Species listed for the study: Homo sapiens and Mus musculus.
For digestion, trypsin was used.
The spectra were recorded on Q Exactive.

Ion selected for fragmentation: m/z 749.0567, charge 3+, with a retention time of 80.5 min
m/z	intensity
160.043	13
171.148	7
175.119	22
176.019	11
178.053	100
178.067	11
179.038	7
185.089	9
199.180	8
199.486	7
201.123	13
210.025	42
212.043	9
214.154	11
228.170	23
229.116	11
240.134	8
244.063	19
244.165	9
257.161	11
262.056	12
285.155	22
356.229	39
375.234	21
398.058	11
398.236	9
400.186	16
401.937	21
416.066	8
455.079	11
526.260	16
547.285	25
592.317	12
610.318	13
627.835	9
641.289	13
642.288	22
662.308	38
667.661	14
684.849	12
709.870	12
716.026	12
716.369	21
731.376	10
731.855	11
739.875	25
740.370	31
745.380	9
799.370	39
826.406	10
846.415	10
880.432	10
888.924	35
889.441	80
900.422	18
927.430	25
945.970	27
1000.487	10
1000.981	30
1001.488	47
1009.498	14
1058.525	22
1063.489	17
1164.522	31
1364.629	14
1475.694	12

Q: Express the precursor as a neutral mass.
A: 2244.148 Da [(m/z − 1.00728) × 3].

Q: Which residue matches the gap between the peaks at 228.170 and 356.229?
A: The match is glutamine (Q): gap 128.059, residue mass 128.059.

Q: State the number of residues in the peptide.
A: 21 amino acid residues.

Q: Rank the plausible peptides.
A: VKQIGGGIQSITYTHN[Deamidated]GDISR (almost certain)

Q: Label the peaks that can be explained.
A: y1 at 175.119, y3 at 375.234, y5 at 547.285, y6 at 662.308, y7 at 799.370, y7(2+) at 400.186, y8 at 900.422, y9 at 1063.489, y10 at 1164.522, y12 at 1364.629, y17(2+) at 888.924, y19(2+) at 1009.498, b2 at 228.170, b3 at 356.229, y13-NH3 at 1475.694, y19-H2O(2+) at 1000.487, y19-NH3(2+) at 1000.981, IGGG internal at 285.155, y19-NH3(2+)+i at 1001.488

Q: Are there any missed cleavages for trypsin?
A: Missed cleavages: 1; C-terminal to K2.